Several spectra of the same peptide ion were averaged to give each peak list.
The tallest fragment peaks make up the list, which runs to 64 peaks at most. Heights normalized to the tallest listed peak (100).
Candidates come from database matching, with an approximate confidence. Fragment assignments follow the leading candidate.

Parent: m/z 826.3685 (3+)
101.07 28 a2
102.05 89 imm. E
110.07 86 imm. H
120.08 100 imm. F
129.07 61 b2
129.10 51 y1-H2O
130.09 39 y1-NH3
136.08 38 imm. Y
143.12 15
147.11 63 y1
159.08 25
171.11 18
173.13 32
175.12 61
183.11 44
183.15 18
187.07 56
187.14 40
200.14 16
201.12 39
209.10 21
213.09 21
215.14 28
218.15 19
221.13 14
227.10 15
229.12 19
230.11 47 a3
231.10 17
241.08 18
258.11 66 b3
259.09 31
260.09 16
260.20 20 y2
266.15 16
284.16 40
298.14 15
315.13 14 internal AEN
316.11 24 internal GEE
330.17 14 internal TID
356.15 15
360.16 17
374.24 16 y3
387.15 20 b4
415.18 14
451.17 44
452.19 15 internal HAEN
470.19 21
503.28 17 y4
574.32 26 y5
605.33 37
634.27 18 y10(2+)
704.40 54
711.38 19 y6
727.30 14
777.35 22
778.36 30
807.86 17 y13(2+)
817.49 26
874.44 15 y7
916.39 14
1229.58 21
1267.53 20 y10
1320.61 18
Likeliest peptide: AGEEFTIDVTFPEEYHAENLK with a potassium ion in place of a proton (+37.956 Da); the site is not settled, confident
Protein match: Trigger factor (tig, P0A850)

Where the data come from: Taxonomy: Escherichia coli. MS2 fragmentation method: HCD.